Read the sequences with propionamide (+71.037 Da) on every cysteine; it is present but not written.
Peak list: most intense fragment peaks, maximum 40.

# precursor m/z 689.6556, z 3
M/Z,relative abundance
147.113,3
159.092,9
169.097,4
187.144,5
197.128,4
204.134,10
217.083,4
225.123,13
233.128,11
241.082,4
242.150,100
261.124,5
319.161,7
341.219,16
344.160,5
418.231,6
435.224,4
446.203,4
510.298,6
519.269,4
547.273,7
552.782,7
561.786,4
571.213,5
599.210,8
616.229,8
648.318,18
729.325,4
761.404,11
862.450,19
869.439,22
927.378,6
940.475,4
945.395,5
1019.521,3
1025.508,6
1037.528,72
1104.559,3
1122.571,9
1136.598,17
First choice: QEDGWLTDPYTLTEVDGK [99%]
Mods: none; Formula: C91H135N21O34; Theoretical neutral mass: 2065.9480 Da; Share of listed intensity explained: 33%; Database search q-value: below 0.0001; From protein: Carnosine dipeptidase 1 (CNDP1, F1MWP9); Precursor neutral mass: 2065.945 Da; Order taken from the database: Q1-W5, T7-D8
Labelled peaks: 862.450 y8 | 648.318 y6 | 761.404 y7 | 204.134 y2 | 1122.571 y10 | 159.092 immonium W | 599.210 b5-NH3 | 616.229 b5 | 552.782 y10-H2O++ | 547.273 y5 | 319.161 y3 | 927.378 b8-H2O | 1025.508 y9 | 418.231 y4 | 945.395 b8 | 729.325 b6 | 561.786 y10++ | 241.082 b2-NH3 | 147.113 y1 | 1104.559 y10-H2O
Looks chimeric with: IQVPAPFDLSYK/2 at m/z 689.38, with 242.150 b2 | 341.219 b3 | 869.439 y7 | 940.475 y8 | 1037.528 y9 | 1136.598 y10

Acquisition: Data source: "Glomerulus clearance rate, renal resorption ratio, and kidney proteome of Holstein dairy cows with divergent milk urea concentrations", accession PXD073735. The material is from Bos taurus. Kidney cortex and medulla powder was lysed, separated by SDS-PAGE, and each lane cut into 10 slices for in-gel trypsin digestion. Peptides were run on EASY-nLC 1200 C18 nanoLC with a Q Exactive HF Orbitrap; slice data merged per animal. Sample conditions: strain: German Holstein; material: kidney cortex and medulla; medium: total mixed ration, 15% crude protein. Digested with trypsin. Acquired on Q Exactive HF.